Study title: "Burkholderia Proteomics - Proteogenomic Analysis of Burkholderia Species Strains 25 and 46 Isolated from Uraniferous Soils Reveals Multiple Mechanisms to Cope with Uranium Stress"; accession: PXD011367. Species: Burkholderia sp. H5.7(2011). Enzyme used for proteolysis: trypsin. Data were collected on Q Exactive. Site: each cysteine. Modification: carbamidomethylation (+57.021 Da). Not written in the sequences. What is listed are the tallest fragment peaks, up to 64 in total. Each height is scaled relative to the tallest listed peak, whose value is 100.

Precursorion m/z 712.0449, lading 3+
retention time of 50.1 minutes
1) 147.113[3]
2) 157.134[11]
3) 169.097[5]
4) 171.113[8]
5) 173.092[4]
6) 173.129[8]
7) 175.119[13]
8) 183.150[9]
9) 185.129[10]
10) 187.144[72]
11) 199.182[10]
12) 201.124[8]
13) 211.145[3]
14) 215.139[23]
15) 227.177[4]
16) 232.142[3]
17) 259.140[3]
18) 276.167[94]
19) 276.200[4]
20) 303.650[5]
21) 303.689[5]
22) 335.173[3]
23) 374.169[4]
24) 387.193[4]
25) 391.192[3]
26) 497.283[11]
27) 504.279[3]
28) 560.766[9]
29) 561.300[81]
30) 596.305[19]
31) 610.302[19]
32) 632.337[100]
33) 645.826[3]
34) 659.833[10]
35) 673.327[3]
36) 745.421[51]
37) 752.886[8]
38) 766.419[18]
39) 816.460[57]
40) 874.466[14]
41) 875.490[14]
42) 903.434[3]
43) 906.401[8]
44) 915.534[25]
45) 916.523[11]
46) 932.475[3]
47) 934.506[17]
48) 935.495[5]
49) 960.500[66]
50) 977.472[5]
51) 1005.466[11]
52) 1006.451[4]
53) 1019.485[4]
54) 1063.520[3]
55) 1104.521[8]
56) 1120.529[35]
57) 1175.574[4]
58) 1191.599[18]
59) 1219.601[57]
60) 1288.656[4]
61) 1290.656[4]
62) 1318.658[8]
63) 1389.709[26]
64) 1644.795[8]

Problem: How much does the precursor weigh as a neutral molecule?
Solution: 2133.113 Da, from (m/z − 1.00728) × 3.

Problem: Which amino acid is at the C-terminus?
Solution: R, that is, arginine.

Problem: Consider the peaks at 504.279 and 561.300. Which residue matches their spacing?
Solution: Here the gap is 57.021, a match for glycine (G) with its residue mass of 57.021.

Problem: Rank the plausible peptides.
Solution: TLGDYLRDEGVVAIAGIDTR - 99%

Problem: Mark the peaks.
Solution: 157.134 = int AI-28; 171.113 = int LG; 175.119 = y1; 185.129 = int AI; 187.144 = a2; 215.139 = b2; 259.140 = y2-17; 276.167 = y2; 374.169 = y3-17; 387.193 = b4; 391.192 = y3; 504.279 = y4; 560.766 = b10^2; 561.300 = y5; 610.302 = b11^2; 632.337 = y6; 659.833 = b12^2; 745.421 = y7; 816.460 = y8; 874.466 = y16^2; 915.534 = y9; 960.500 = y18^2; 1063.520 = b9; 1120.529 = b10; 1191.599 = a11; 1219.601 = b11; 1318.658 = b12; 1389.709 = b13

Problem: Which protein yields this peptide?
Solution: Carbamoyl phosphate synthase small chain (carA, A0AA88Z2M7, Burkholderia cepacia), residues 100 to 119 (not unique: other genes encoding it, 1).

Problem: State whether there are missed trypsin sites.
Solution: 1 missed: after R7.

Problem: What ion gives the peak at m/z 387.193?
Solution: mz=387.193; ion=b4; description=the first 4 residues (TLGD), charge 1+